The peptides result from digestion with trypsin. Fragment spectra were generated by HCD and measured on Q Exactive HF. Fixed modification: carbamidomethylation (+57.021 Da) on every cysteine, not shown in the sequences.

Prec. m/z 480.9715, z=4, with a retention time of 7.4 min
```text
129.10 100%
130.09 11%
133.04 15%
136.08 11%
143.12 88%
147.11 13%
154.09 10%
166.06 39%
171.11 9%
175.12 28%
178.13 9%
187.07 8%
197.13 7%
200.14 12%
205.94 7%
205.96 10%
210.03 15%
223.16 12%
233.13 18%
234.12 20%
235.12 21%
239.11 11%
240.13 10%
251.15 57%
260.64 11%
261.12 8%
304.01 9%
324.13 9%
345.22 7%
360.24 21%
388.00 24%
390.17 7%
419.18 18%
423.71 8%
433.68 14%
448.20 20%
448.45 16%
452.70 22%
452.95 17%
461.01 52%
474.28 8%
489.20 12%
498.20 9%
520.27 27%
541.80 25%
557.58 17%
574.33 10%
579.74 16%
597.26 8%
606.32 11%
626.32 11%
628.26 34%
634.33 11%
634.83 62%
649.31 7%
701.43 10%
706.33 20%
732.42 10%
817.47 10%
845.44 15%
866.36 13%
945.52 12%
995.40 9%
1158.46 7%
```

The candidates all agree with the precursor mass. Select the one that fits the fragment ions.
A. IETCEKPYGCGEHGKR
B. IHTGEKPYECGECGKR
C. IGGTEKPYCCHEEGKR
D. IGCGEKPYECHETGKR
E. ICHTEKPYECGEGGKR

Choose B, IHTGEKPYECGECGKR. How many b and y ions does each candidate match? 2 for A, 16 for B, 3 for C, 3 for D and 2 for E.

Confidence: firm
Fragment assignments: y1 175.12 | y3 360.24 | y4 520.27 | y4 2+ 260.64 | y5 649.31 | y6 706.33 | y7 866.36 | y7 2+ 433.68 | y8 995.40 | y8 2+ 498.20 | y9 1158.46 | y9 2+ 579.74 | y10 2+ 628.26 | y10 3+ 419.18 | y14 3+ 557.58 | y15 4+ 452.70 | b2 251.15 | y8-H2O 2+ 489.20 | a2 223.16 | PYE internal 390.17 | imm. C(cam) 133.04 | imm. Y 136.08 | y15 4+ M+1 452.95